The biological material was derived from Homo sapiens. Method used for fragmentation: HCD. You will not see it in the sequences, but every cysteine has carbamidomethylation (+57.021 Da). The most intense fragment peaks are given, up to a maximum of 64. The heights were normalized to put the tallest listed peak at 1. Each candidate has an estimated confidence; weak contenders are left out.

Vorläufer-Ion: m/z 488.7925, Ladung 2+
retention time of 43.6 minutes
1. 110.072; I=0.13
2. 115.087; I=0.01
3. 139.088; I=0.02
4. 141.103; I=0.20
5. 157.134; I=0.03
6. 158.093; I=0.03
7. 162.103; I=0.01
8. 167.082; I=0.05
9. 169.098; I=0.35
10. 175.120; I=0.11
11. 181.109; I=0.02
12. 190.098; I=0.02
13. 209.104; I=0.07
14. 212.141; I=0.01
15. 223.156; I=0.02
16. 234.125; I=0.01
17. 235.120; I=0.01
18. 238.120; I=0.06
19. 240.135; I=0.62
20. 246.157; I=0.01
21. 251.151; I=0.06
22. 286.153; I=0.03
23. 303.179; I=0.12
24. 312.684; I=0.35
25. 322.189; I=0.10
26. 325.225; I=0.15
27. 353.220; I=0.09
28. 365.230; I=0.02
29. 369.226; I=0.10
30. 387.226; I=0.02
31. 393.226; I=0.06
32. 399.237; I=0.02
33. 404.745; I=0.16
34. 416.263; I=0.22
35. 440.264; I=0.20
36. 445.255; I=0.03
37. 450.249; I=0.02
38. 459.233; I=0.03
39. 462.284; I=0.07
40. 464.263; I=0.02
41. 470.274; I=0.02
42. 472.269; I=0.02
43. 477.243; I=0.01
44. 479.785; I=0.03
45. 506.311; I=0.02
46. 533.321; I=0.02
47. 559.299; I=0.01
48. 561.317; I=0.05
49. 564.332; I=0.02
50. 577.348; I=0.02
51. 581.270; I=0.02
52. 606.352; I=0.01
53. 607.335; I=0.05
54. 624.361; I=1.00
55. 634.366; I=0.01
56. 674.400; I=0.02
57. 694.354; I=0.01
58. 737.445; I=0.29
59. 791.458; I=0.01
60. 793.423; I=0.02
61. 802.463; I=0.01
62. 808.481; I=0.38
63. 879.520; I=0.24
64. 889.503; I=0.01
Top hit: PAALHALGAR
ID confidence: near certain, 99%
Mods: none
Precursor mass error: +9.3 ppm
Explained intensity: 90%
Protein: ATPase family gene 2 protein homolog B (AFG2B, Q9BVQ7)
Residues: 33-42
Stretches of unproven order: H5-A6
Identified fragments: 624.36 = y6 | 240.14 = b3 | 808.48 = y8 | 169.10 = b2 | 312.68 = y6^2+ | 737.45 = y7 | 879.52 = y9 | 416.26 = y4 | 141.10 = a2 | 440.26 = y9^2+ | 404.75 = y8^2+ | 325.23 = a4 | 110.07 = imm H | 303.18 = y3 | 175.12 = y1 | 322.19 = internal ALH | 369.23 = y7^2+ | 353.22 = b4 | 209.10 = internal HA | 251.15 = internal LH | 393.23 = internal AALH | 607.34 = y6-NH3 | 561.32 = b6 | 286.15 = y3-NH3 | 479.79 = prec-H2O^2+ | 158.09 = y1-NH3 | 470.27 = y5-NH3 | 181.11 = internal HA-CO | 674.40 = b7 | 399.24 = y4-NH3 | 533.32 = a6 | 223.16 = internal LH-CO | 472.27 = b5-H2O | 212.14 = a3 | 246.16 = y2 | 791.46 = y8-NH3 | 802.46 = b9